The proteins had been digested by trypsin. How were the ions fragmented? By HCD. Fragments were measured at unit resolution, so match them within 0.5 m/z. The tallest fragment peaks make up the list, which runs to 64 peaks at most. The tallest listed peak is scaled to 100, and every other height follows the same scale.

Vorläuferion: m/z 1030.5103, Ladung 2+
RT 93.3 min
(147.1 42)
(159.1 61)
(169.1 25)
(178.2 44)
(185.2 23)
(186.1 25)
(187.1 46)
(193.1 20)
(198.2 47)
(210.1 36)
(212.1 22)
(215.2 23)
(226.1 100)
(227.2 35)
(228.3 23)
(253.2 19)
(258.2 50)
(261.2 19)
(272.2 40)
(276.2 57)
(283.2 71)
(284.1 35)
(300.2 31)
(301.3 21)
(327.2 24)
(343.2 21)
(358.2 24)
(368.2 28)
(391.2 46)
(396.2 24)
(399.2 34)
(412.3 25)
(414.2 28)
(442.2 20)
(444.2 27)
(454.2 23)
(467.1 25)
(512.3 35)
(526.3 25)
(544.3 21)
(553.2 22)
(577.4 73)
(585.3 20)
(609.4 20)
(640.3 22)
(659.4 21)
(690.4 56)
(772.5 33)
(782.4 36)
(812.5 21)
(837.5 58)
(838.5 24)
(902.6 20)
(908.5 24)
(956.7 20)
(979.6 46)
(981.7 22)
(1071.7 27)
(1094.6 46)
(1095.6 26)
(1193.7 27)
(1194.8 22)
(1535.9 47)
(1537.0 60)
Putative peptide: LWPQGPSTVDAAFLWDEK
Confidence in the match: confident
Also possible: n/a
Monoisotopic mass: 2059.0051 Da
Matched intensity: 34%
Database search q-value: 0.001
Order not fixed by the main ion series: L1-W2, P3-Q4, G5-T8
Peak labels: 147.1 [y1], 159.1 [immonium W], 272.2 [a2], 276.2 [y2], 300.2 [b2], 391.2 [y3], 577.4 [y4], 690.4 [y5], 837.5 [y6], 838.5 [y6 isotope], 908.5 [y7], 979.6 [y8], 1094.6 [y9], 1095.6 [y9 isotope], 1193.7 [y10], 1194.8 [y10 isotope], 1535.9 [y14]